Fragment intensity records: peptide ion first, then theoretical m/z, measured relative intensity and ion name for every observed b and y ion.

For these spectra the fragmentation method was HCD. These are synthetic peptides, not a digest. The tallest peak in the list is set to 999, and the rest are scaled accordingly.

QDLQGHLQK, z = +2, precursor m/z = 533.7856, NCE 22
1) 147.113 → 739 y1
2) 244.093 → 310 b2
3) 275.171 → 270 y2
4) 357.177 → 270 b3
5) 388.255 → 170 y3
6) 412.243 → 280 y7^2+
7) 582.336 → 999 y5
8) 710.394 → 689 y6
9) 792.400 → 180 b7
10) 823.478 → 829 y7
11) 920.458 → 579 b8

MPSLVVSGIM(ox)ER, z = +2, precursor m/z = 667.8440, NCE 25
1) 175.119 → 130 y1
2) 304.162 → 80 y2
3) 316.133 → 110 b3
4) 429.217 → 220 b4
5) 451.197 → 90 y3
6) 453.739 → 30 y8^2+
7) 510.281 → 50 y9^2+
8) 528.285 → 380 b5
9) 564.281 → 40 y4
10) 602.324 → 480 y11^2+
11) 621.302 → 320 y5
12) 627.353 → 260 b6
13) 708.334 → 689 y6
14) 714.385 → 100 b7
15) 807.403 → 999 y7
16) 884.491 → 30 b9
17) 906.471 → 559 y8
18) 1019.555 → 120 y9
19) 1106.587 → 689 y10
20) 1203.640 → 90 y11

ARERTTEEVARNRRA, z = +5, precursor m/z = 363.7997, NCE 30
1) 228.146 → 60 b2
2) 246.156 → 20 y2
3) 257.148 → 70 b4^2+
4) 281.507 → 999 y7^3+
5) 307.672 → 60 b5^2+
6) 324.521 → 90 y8^3+
7) 357.188 → 50 b3
8) 358.196 → 100 b6^2+
9) 367.535 → 50 y9^3+
10) 401.218 → 150 y10^3+
11) 422.717 → 350 b7^2+
12) 434.901 → 80 y11^3+
13) 486.278 → 20 y8^2+
14) 487.239 → 450 b8^2+
15) 550.800 → 30 y9^2+
16) 601.323 → 30 y10^2+

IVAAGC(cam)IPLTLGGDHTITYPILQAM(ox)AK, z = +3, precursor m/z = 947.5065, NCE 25
1) 213.160 → 290 b2
2) 284.197 → 210 b3
3) 355.234 → 100 b4
4) 412.255 → 40 b5
5) 436.222 → 20 y4
6) 444.255 → 10 y8^2+
7) 564.281 → 20 y5
8) 572.286 → 110 b6
9) 677.365 → 20 y6
10) 685.370 → 130 b7
11) 866.440 → 40 y16^2+
12) 887.502 → 70 y8
13) 922.982 → 20 y17^2+
14) 973.506 → 30 y18^2+
15) 1030.048 → 20 y19^2+
16) 1050.565 → 20 y9
17) 1078.575 → 999 y20^2+
18) 1135.117 → 170 y21^2+
19) 1151.613 → 50 y10
20) 1215.132 → 110 y22^2+
21) 1243.643 → 350 y23^2+
22) 1264.697 → 20 y11
23) 1279.161 → 190 y24^2+
24) 1314.680 → 380 y25^2+
25) 1365.745 → 10 y12
26) 1731.873 → 10 y16

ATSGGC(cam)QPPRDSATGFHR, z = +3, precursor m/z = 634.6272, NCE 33
1) 173.092 → 140 b2
2) 175.119 → 170 y1
3) 516.268 → 20 y4
4) 523.760 → 20 y9^2+
5) 572.286 → 80 y10^2+
6) 607.765 → 20 b12^2+
7) 617.315 → 50 y5
8) 620.813 → 729 y11^2+
9) 684.842 → 160 y12^2+
10) 688.353 → 20 y6
11) 764.857 → 200 y13^2+
12) 775.385 → 70 y7
13) 793.368 → 250 y14^2+
14) 821.879 → 569 y15^2+
15) 865.395 → 999 y16^2+
16) 890.411 → 20 y8
17) 915.919 → 70 y17^2+

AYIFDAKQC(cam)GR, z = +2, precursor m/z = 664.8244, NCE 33
1) 175.119 → 60 y1
2) 232.140 → 30 y2
3) 235.108 → 789 b2
4) 324.666 → 40 y5^2+
5) 348.192 → 210 b3
6) 360.185 → 150 y6^2+
7) 392.171 → 110 y3
8) 405.213 → 20 b7^2+
9) 417.698 → 90 y7^2+
10) 491.232 → 410 y8^2+
11) 520.230 → 260 y4
12) 547.774 → 350 y9^2+
13) 629.306 → 120 y10^2+
14) 648.325 → 240 y5
15) 719.362 → 559 y6
16) 834.389 → 629 y7
17) 981.457 → 999 y8
18) 1094.541 → 320 y9

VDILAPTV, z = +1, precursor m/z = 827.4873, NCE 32
1) 215.103 → 90 b2
2) 219.134 → 230 y2
3) 316.187 → 999 y3
4) 328.187 → 559 b3
5) 387.224 → 160 y4
6) 441.271 → 120 b4
7) 512.308 → 50 b5

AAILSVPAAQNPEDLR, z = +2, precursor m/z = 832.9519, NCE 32
1) 143.081 → 10 b2
2) 175.119 → 20 y1
3) 256.166 → 220 b3
4) 288.203 → 230 y2
5) 369.250 → 50 b4
6) 403.230 → 20 y3
7) 456.282 → 40 b5
8) 555.350 → 10 b6
9) 555.781 → 90 y10^2+
10) 605.315 → 10 y11^2+
11) 629.325 → 60 y5
12) 743.368 → 30 y6
13) 871.427 → 30 y7
14) 942.464 → 30 y8
15) 1013.501 → 30 y9
16) 1110.554 → 999 y10
17) 1209.622 → 50 y11
18) 1296.654 → 100 y12
19) 1409.738 → 20 y13